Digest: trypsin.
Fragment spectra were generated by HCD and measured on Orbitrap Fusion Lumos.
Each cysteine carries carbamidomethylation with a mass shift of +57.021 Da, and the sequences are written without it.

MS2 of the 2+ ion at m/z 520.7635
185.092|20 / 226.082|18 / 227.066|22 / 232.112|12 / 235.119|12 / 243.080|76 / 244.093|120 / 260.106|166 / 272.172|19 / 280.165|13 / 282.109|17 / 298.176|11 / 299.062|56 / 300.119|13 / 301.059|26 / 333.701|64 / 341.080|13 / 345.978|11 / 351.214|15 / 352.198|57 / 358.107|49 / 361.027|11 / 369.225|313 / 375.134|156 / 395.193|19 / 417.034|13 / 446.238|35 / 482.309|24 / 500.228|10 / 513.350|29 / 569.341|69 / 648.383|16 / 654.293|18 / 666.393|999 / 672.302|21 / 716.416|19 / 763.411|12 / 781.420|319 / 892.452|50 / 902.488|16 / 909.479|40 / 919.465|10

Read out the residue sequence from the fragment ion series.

The precursor ion (m/z 520.7635, charge 2+) has a neutral mass of 1039.512 Da.

Stepping through the y ions from the C-terminus, beginning from water plus a proton (19.018):
y2 272.172: +253.154 = maybe P + R; order not shown
y3 369.225: +97.053 = P
y4 482.309: +113.084 = L/I
y5 569.341: +87.032 = S
y6 666.393: +97.052 = P
y7 781.420: +115.027 = D
y8 909.479: +128.059 = Q
From the final y ion to the whole peptide (MH+): 131.04 = M

Take a proton (1.007) as the start and read the b series from the N-terminus:
b2 260.106: +259.099 = maybe C(+57.02) + V, or M + Q; order not shown
b3 375.134: +115.028 = D
b ion 672.302: +297.168 = residues left unassigned
From the final b ion to the whole peptide (MH+ minus water): 350.21 = residues left unassigned

From these steps alone: MQDPSLP(253.154 Da). L is written for L/I.

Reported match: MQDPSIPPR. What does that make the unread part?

253.154 Da is PR, whose residues add up to 253.154.
The whole peptide comes to 1039.512 Da, against 1039.512 measured.

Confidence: confident
Matched peaks: y2 (272.17) | y3 (369.23) | y4 (482.31) | y5 (569.34) | y6 (666.39) | y6^2 (333.70) | y7 (781.42) | y8 (909.48) | b2 (260.11) | b3 (375.13) | b6 (672.30) | y3-18 (351.21) | y3-17 (352.20) | y6-18 (648.38) | y7-18 (763.41) | y8-17 (892.45) | y8-18^2 (446.24) | b2-17 (243.08) | b3-17 (358.11) | b6-18 (654.29) | a2 (232.11) | int PS (185.09) | int QD (244.09) | int PSI-18 (280.17) | int DPS-18 (282.11) | int PSI (298.18) | int DPS (300.12)